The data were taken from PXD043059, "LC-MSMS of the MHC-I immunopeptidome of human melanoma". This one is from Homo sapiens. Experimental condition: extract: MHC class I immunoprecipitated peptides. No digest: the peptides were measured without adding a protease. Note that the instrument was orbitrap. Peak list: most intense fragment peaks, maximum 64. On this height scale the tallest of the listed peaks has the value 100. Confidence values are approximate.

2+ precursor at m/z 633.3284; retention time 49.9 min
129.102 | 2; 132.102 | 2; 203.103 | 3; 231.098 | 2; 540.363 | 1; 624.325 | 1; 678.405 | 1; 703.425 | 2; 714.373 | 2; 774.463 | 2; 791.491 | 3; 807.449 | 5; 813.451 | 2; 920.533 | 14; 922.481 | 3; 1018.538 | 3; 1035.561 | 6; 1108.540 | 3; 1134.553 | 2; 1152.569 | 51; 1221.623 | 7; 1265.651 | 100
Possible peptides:
* TEDEAYLRRI, fairly confident
PTMs: none
Molecular formula: C54H88N16O19
Precursor mass error: +0.9 ppm
Intensity explained: 65%
Bond coverage: 4 of 9
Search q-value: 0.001
Organism: Homo sapiens
Precursor neutral mass: 1264.642 Da
Order not shown by the fragments: T1-E2, A5-R9
Assigned peaks:
  132.102 y1
  203.103 a2
  231.098 b2
  540.363 y4-NH3
  624.325 p-H2O²⁺
  703.425 y5-NH3
  774.463 y6-NH3
  791.491 y6
  920.533 y7
  1018.538 y8-NH3
  1035.561 y8
  1134.553 b9
  1265.651 p